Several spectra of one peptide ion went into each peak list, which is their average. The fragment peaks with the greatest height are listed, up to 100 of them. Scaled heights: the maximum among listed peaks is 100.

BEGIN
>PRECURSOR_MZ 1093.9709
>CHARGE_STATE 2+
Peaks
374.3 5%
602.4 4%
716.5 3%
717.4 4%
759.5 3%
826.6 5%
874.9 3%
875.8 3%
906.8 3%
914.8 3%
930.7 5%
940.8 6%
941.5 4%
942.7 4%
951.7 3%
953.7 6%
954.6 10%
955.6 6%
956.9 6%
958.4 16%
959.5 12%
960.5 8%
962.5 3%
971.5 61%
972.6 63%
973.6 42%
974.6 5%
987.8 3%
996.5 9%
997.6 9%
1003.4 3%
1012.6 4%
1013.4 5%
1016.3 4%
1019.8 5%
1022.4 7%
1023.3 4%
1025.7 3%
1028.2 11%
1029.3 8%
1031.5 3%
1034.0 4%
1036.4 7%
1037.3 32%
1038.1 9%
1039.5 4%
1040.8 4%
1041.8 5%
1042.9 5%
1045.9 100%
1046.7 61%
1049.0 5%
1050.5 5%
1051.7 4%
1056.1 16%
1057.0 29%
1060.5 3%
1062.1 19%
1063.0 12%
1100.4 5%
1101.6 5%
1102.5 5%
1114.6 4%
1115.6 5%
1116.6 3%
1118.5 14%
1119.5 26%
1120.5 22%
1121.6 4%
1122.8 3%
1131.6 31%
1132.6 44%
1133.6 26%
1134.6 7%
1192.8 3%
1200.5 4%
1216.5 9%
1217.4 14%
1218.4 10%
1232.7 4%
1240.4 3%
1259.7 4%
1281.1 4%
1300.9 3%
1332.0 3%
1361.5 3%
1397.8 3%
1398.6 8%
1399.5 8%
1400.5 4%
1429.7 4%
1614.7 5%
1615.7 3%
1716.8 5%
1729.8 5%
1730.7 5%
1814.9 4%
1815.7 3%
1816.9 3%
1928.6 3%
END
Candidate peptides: {"MVEVDSES(ph)VC(cam)PGTNEVNLK": "80%", "MVEVDS(ph)ESVC(cam)PGTNEVNLK": "15%"}
Peak labels (best match): y9 at 971.5, y10 at 1131.6, b9-H3PO4 at 958.4, b10-H3PO4 at 1118.5, y9-NH3 at 954.6, b10 at 1216.5, y9-H2O at 953.7, y9-NH3+i at 955.6, y16-H3PO4+i at 1730.7, y16-H3PO4 at 1729.8, y3 at 374.3, y10-NH3 at 1114.6, y5 at 602.4, y6 at 716.5, y12 at 1397.8

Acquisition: The biological material was derived from Plasmodium falciparum. Ions fragmented via CID. Fragment m/z values are accurate only to about 0.5.